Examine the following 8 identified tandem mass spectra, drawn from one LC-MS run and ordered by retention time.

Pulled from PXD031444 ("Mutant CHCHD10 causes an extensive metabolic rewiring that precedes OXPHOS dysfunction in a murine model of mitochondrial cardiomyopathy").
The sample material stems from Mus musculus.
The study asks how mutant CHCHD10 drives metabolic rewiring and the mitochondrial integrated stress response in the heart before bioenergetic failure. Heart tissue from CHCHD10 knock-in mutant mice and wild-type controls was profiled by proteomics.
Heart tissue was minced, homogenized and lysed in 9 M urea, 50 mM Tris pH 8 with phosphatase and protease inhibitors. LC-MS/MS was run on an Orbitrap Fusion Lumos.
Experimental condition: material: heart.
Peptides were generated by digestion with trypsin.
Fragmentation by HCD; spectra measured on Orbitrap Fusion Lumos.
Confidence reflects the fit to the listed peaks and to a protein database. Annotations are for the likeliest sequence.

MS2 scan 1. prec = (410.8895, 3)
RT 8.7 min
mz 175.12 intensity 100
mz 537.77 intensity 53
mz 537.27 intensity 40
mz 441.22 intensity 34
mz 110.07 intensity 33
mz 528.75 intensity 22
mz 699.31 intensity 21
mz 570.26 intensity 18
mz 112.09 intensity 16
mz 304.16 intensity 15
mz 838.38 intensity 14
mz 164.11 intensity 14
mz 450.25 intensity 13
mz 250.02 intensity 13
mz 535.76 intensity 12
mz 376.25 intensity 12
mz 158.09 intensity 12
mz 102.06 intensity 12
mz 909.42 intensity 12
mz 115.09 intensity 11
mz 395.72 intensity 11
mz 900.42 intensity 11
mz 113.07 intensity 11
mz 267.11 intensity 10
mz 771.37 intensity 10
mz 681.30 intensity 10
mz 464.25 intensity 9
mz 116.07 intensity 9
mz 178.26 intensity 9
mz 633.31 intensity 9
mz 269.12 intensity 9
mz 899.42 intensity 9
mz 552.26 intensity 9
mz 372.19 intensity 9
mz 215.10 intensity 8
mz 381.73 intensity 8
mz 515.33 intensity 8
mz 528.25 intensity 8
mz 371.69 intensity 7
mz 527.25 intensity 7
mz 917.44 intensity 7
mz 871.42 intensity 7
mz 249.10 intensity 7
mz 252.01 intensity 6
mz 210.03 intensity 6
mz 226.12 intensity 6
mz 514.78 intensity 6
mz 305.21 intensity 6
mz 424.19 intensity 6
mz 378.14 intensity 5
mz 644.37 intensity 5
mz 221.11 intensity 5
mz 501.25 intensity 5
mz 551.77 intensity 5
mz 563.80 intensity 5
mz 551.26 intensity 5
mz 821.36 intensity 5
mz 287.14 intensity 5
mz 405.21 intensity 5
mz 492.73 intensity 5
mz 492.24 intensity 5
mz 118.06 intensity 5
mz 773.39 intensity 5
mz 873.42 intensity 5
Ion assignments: 175.12 y1, 304.16 y2, 441.22 y3, 221.11 y3++, 570.26 y4, 699.31 y5, 376.25 b1, 395.72 b4++, 464.25 b5++, 158.09 y1-NH3, 287.14 y2-NH3, 424.19 y3-NH3, 552.26 y4-H2O, 681.30 y5-H2O, 838.38 y6-NH3, 515.33 b2-NH3, 644.37 b3-NH3, 405.21 precursor-NH3+++, 249.10 internal-EH-H2O, 267.11 internal-EH, 102.06 imm. E, 110.07 imm. H, 112.09 imm. R-NH3, 305.21 whole tag
Shortlist: {"[TMTpro]-AREEHER": "99%"}

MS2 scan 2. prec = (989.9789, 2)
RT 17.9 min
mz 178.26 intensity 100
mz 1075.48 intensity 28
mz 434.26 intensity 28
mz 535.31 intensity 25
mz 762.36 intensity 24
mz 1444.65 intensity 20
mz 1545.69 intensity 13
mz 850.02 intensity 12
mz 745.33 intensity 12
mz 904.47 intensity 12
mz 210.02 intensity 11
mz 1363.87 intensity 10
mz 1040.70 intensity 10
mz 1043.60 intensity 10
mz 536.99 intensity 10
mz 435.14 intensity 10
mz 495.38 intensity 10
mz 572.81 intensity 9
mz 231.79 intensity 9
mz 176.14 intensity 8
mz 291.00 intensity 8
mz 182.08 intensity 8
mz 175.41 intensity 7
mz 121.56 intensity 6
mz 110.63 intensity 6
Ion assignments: 762.36 y7, 1075.48 y10, 1444.65 y14, 1545.69 y15, 434.26 b1, 535.31 b2, 904.47 b6, 745.33 y7-NH3
Shortlist: {"[TMTpro]-ETPGSQPSEPC[Carbamidomethyl]SGVSR": "90%"}

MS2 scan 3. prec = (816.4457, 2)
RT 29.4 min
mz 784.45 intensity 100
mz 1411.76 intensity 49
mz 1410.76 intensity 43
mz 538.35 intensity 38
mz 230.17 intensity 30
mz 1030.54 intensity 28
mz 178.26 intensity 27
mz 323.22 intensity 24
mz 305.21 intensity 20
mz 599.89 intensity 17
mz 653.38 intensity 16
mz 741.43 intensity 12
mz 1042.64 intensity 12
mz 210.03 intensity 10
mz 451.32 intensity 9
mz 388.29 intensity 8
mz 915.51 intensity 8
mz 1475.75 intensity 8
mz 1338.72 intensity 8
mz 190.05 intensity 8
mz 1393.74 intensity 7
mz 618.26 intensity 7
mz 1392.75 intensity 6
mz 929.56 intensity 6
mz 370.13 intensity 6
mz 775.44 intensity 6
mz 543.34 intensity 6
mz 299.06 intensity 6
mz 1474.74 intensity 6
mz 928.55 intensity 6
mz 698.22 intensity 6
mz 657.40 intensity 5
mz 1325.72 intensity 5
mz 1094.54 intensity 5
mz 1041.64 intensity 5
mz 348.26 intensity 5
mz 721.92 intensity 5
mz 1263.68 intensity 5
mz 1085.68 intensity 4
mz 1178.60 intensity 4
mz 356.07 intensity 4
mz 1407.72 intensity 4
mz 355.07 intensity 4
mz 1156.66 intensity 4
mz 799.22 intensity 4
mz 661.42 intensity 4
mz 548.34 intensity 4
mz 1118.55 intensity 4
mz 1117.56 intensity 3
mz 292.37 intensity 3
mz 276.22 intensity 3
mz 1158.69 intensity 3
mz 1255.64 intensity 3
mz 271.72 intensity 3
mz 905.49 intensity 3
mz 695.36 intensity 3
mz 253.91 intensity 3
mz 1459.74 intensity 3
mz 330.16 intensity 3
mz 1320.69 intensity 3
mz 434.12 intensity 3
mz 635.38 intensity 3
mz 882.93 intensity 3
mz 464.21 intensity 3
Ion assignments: 451.32 y1, 538.35 y2, 653.38 y3, 1085.68 y4, 543.34 y4++, 599.89 y5++, 657.40 y6++, 721.92 y7++, 190.05 b1, 434.12 b3, 1094.54 b6, 370.13 b3-CH4SO, 915.51 b5-CH4SO, 1030.54 b6-CH4SO, 1117.56 b7-CH4SO, 784.45 precursor-CH4SO++, 305.21 whole tag
Shortlist: {"[Acetyl]-M[Oxidation]EDIK[TMTpro]DSK[TMTpro]": "99%"}

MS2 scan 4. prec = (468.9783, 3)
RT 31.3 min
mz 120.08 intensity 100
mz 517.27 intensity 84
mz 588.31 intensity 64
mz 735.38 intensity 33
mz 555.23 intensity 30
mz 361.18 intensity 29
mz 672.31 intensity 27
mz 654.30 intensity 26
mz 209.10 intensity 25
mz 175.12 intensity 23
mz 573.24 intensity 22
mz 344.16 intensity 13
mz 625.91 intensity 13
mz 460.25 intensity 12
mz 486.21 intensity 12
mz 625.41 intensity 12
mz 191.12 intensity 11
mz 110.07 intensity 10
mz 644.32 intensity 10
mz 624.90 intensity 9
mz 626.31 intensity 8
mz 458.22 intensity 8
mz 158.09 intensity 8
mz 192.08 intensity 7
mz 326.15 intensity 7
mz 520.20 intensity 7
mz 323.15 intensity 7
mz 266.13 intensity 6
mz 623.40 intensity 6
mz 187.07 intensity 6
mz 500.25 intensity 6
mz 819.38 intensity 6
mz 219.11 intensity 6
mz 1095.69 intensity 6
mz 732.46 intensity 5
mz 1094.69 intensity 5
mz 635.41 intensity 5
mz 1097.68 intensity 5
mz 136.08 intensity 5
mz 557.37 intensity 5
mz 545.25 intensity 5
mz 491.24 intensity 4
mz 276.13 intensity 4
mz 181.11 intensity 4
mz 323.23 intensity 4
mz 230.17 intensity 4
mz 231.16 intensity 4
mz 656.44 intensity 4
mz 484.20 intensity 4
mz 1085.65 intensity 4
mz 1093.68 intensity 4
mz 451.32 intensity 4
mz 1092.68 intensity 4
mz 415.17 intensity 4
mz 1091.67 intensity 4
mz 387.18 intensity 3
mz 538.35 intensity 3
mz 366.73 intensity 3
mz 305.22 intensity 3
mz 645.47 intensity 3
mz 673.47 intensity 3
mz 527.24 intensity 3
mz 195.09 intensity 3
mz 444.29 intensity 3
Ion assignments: 451.32 y1, 538.35 y2, 635.41 y3, 732.46 y4, 366.73 y4++, 231.16 b1++, 673.47 b3, 557.37 b2-NH3, 656.44 b3-NH3, 645.47 a3, 305.22 whole tag
Shortlist: {"[TMTpro]-RLVPPSK[TMTpro]": "90%"}

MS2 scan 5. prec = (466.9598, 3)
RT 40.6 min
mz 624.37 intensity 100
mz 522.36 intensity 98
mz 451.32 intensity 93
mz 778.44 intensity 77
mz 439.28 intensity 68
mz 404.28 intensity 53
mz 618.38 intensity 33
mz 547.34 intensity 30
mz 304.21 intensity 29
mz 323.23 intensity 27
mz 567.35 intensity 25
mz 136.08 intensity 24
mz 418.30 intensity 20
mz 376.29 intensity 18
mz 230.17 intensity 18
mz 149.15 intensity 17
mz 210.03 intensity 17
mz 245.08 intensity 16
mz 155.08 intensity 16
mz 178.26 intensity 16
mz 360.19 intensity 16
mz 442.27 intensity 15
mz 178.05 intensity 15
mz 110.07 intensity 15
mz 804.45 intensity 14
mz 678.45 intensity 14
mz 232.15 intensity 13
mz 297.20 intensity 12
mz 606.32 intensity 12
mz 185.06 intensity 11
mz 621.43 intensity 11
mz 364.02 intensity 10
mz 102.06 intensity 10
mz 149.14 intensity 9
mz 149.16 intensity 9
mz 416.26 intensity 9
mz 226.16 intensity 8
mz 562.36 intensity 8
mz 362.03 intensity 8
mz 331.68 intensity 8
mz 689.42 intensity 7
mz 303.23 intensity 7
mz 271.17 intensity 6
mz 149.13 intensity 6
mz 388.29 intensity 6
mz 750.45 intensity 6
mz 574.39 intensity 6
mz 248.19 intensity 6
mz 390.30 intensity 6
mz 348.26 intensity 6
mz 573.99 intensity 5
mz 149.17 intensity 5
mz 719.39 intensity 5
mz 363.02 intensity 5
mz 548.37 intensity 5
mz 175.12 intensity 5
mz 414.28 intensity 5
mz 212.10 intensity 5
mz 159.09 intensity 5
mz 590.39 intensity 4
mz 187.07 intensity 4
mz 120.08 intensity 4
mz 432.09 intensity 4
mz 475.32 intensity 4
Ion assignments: 451.32 y1, 522.36 y2, 621.43 y3, 678.45 y4, 404.28 b1, 567.35 b2, 624.37 b3, 778.44 b5, 376.29 a1, 750.45 a5, 155.08 internal-GP, 212.10 internal-GPG, 136.08 imm. Y
Shortlist: {"[TMTpro]-VYGPGVAK[TMTpro]": "99%"}

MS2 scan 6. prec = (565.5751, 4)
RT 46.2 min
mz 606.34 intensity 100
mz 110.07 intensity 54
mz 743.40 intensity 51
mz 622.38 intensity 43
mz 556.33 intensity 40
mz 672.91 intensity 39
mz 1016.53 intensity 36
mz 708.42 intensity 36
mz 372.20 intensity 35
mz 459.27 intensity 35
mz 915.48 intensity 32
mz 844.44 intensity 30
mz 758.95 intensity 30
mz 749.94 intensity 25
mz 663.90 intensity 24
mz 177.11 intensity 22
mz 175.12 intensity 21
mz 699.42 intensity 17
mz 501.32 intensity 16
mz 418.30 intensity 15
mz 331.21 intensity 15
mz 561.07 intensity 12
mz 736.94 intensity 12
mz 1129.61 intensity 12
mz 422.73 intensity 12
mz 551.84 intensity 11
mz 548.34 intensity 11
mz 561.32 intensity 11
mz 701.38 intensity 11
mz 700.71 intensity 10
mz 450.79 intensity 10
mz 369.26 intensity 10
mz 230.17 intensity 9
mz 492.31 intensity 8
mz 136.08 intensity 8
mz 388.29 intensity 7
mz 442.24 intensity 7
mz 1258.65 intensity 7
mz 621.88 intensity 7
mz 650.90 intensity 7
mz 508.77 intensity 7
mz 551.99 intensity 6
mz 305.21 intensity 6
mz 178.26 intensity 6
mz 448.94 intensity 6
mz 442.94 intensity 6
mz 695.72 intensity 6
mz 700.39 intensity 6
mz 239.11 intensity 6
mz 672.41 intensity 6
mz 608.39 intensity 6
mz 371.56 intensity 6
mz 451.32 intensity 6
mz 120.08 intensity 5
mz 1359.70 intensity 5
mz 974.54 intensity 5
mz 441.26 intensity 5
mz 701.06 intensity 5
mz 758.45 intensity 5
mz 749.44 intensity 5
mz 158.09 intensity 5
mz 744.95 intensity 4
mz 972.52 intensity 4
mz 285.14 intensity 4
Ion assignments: 175.12 y1, 331.21 y3, 459.27 y4, 606.34 y5, 743.40 y6, 372.20 y6++, 844.44 y7, 422.73 y7++, 915.48 y8, 1016.53 y9, 508.77 y9++, 1129.61 y10, 1258.65 y11, 1359.70 y12, 369.26 b1++, 450.79 b2++, 501.32 b3++, 622.38 b5++, 672.91 b6++, 708.42 b7++, 758.95 b8++, 551.99 b9+++, 695.72 b13+++, 158.09 y1-NH3, 441.26 y4-H2O, 442.24 y4-NH3, 492.31 b3-H2O++, 663.90 b6-H2O++, 699.42 b7-H2O++, 749.94 b8-H2O++, 561.07 precursor-H2O++++, 561.32 precursor-NH3++++, 239.11 internal-TH, 285.14 internal-HF, 110.07 imm. H, 120.08 imm. F, 136.08 imm. Y, 305.21 whole tag
Shortlist: {"[TMTpro]-K[TMTpro]YTEITATHFQGVR": "99%"}

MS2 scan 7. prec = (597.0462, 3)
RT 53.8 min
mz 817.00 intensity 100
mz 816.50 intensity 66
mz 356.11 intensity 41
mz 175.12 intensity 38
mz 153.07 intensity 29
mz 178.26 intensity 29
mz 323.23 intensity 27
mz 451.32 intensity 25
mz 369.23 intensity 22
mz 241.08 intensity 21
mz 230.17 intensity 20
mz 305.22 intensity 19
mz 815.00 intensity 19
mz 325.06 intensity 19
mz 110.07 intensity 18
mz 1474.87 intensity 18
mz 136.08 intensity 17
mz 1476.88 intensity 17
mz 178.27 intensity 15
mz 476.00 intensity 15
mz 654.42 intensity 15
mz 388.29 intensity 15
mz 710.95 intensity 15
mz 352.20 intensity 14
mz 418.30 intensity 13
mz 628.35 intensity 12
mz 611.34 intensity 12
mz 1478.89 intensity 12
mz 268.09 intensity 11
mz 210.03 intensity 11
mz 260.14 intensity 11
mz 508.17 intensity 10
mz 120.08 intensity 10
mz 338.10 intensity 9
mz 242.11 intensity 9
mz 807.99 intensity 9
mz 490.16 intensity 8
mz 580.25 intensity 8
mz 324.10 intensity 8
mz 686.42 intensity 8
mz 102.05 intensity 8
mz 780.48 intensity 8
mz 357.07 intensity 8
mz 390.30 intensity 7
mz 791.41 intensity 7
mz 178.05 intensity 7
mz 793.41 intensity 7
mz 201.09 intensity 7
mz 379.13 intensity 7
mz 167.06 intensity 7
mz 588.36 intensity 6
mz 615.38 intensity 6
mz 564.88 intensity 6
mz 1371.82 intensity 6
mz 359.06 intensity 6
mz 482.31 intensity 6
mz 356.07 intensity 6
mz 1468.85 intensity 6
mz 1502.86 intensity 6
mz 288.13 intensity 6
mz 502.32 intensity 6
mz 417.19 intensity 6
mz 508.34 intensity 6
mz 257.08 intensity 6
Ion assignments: 175.12 y1, 369.23 y3, 482.31 y4, 564.88 y7++, 1371.82 y9, 686.42 y9++, 418.30 b1, 654.42 b6++, 710.95 b7++, 352.20 y3-NH3, 390.30 a1, 102.05 imm. E, 305.22 whole tag
Shortlist: {"[TMTpro]-INETLK[TMTpro]LPPR": "99%"}

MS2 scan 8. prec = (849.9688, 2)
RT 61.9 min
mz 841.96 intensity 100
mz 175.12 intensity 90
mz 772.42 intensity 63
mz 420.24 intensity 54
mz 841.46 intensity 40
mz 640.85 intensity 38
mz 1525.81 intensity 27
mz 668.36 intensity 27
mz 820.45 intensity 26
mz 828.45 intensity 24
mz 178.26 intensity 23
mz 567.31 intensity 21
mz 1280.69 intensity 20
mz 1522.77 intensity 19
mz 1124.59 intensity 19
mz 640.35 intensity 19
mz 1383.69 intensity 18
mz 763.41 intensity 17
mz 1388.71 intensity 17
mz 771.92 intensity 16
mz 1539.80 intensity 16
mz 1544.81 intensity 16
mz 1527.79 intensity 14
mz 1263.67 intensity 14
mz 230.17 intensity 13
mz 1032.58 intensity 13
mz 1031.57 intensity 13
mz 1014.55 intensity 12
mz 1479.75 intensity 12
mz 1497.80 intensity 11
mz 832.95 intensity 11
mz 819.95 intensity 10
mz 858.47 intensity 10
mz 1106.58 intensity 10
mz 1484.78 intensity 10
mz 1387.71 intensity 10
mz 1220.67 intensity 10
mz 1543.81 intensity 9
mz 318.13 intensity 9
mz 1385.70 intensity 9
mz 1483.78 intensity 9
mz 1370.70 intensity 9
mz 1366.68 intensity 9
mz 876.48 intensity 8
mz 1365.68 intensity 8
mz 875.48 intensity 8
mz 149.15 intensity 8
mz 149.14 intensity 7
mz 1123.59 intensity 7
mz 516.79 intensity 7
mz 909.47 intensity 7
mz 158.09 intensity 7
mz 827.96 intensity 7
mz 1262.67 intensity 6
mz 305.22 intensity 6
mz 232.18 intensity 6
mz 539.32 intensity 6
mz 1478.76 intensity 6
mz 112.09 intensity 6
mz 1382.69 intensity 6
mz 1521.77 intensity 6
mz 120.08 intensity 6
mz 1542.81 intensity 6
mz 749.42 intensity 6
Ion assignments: 175.12 y1, 1031.57 y10, 640.35 y12++, 420.24 b1, 567.31 b2, 668.36 b3, 909.47 b6, 158.09 y1-NH3, 1014.55 y10-NH3, 1262.67 y12-NH3, 539.32 a2, 841.46 precursor-NH3++, 112.09 imm. R-NH3, 120.08 imm. F, 305.22 whole tag, 1032.58 y10 iso1
Shortlist: {"[TMTpro]-DFTPSGIAGAFRR": "90%"}